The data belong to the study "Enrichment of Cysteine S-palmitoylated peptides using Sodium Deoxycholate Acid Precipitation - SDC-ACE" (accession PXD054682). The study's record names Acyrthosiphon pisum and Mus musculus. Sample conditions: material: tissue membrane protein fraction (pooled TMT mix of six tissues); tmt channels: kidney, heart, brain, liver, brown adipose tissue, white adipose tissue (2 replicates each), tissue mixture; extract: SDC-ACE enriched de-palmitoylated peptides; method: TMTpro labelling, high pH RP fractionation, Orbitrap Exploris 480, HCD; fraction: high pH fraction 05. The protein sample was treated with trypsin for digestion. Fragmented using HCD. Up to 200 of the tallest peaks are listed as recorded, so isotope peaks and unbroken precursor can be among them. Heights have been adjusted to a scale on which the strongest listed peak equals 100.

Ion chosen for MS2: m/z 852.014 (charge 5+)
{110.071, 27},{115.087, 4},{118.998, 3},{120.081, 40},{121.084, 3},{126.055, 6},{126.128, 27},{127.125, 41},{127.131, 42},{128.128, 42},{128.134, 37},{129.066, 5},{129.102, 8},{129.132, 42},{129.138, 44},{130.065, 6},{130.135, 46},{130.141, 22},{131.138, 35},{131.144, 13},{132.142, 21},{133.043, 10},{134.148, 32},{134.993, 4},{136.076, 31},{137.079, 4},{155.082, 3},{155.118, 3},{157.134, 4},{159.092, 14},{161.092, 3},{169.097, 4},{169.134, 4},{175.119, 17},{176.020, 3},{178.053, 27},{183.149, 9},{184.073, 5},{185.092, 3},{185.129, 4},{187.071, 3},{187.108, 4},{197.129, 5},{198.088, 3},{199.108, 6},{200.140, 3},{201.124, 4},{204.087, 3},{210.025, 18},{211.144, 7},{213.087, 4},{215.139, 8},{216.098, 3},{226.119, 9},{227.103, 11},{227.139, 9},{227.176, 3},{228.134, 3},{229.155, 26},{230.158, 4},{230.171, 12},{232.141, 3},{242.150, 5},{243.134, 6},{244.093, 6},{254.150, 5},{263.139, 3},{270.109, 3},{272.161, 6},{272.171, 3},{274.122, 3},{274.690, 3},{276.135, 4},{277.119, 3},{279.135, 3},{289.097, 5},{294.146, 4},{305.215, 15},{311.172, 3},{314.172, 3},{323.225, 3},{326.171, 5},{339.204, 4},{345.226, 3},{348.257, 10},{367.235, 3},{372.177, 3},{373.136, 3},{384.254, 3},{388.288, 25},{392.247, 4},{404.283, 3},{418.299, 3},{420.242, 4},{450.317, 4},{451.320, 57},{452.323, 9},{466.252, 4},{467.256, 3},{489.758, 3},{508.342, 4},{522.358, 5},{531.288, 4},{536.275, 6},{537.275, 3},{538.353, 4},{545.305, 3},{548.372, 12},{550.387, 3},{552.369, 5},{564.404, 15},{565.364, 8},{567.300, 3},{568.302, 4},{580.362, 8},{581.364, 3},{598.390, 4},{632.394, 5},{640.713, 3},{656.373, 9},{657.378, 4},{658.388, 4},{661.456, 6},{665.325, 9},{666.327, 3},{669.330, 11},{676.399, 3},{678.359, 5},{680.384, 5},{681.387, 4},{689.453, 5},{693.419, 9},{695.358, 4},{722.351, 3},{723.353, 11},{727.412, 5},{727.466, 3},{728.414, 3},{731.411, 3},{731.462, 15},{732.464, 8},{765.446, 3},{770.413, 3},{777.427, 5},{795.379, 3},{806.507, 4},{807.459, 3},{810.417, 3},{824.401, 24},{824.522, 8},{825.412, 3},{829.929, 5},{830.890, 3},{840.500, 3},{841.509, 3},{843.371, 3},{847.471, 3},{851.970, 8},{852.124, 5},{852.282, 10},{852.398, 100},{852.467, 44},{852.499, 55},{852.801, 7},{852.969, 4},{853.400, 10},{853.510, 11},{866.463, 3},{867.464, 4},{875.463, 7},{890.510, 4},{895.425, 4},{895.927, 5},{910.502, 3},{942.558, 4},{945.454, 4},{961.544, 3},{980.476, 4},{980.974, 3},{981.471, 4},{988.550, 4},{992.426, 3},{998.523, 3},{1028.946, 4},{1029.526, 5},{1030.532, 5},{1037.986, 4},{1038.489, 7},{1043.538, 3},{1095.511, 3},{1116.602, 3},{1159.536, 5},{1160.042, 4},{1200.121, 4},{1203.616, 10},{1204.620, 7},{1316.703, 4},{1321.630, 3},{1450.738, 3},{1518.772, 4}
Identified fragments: 110.07 [immonium H] | 120.08 [immonium F] | 121.08 [immonium F isotope] | 126.13 [reporter] | 127.13 [reporter] | 127.13 [reporter] | 128.13 [reporter] | 128.13 [reporter] | 129.13 [reporter] | 129.14 [reporter] | 130.14 [reporter] | 130.14 [reporter] | 131.14 [reporter] | 131.14 [reporter] | 132.14 [reporter] | 133.04 [immonium C(cam)] | 134.15 [reporter] | 305.22 [whole tag] | 348.26 [a1+] | 451.32 [y1+] | 452.32 [y1+ isotope] | 565.36 [y2+] | 665.33 [b3+] | 666.33 [b3+ isotope] | 676.40 [y3-NH3+] | 693.42 [y3+] | 806.51 [y4+] | 847.47 [a5+] | 875.46 [b5+] | 895.43 [b12++] | 895.93 [b12++ isotope] | 980.48 [b14++] | 980.97 [b14++ isotope] | 981.47 [b14++ 2nd isotope] | 988.55 [b6+] | 1037.99 [b15++] | 1038.49 [b15++ isotope] | 1116.60 [b7+]
Peptide candidates: {"[+304.2071]-AC[+57.0215]EPIIQNFC[+57.0215]HDVADNQIDSGDLMEC[+57.0215]LIQNK[+304.2071]": "high"}
Modified residues: a TMTpro tag on the N-terminus, carbamidomethylation on C2, carbamidomethylation on C10, carbamidomethylation on C26 and a TMTpro tag on K31
Elemental formula: C167[13C]14H289N45[15N]4O60S4
Calculated mass: 4255.0303 Da
Backbone bonds with an ion: 11 of 30
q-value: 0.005
Protein match: Golgi apparatus protein 1 (Glg1, Q61543)
Position in protein: 691-721
Taxon: Mus musculus
Neutral mass: 4255.034 Da